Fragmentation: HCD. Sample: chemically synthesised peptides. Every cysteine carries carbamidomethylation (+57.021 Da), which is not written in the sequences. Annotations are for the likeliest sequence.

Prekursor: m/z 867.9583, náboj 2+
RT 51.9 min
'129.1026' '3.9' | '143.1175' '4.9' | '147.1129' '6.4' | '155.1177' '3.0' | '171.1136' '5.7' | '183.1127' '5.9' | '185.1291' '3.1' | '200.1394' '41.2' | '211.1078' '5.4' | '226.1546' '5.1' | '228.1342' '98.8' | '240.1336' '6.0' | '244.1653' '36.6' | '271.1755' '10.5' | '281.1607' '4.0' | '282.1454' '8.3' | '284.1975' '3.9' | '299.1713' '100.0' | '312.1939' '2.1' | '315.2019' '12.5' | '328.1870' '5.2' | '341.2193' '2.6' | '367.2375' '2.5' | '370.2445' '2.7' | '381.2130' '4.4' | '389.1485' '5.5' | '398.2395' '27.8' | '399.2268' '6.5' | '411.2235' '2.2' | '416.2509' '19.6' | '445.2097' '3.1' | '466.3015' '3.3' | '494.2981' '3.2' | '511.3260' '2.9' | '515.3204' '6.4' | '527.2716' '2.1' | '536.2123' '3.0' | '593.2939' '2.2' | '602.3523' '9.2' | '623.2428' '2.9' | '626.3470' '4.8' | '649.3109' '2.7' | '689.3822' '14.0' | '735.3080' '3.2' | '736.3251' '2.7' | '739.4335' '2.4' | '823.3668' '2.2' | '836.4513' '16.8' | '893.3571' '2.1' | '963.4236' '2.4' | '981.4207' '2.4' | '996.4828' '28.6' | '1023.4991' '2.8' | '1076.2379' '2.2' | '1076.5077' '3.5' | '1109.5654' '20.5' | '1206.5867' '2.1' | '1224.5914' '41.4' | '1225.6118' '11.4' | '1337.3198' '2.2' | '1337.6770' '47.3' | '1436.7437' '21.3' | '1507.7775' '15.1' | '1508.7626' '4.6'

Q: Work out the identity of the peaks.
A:
y1: 147.1129
y2: 244.1653
y3: 315.2019
y4: 416.2509
y5: 515.3204
y6: 602.3523
y7: 689.3822
y8: 836.4513
y9: 996.4828
y10: 1109.5654
y11: 1224.5914
y12: 1337.6770
y13: 1436.7437
y14: 1507.7775
b2: 228.1342
b3: 299.1713
b4: 398.2395
b5: 511.3260
b6: 626.3470
b7: 739.4335
y1-18: 129.1026
y2-18: 226.1546
y4-17: 399.2268
y11-18: 1206.5867
b2-17: 211.1078
b3-18: 281.1607
b3-17: 282.1454
b4-17: 381.2130
b5-17: 494.2981
a2: 200.1394
a3: 271.1755
a4: 370.2445
internal AV-28: 143.1175
internal AV: 171.1136
internal LA: 185.1291
internal LAV: 284.1975
internal VLD: 328.1870
internal DLC: 389.1485

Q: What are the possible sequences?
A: NLAVLDLCFSSVTAPK, probability 99%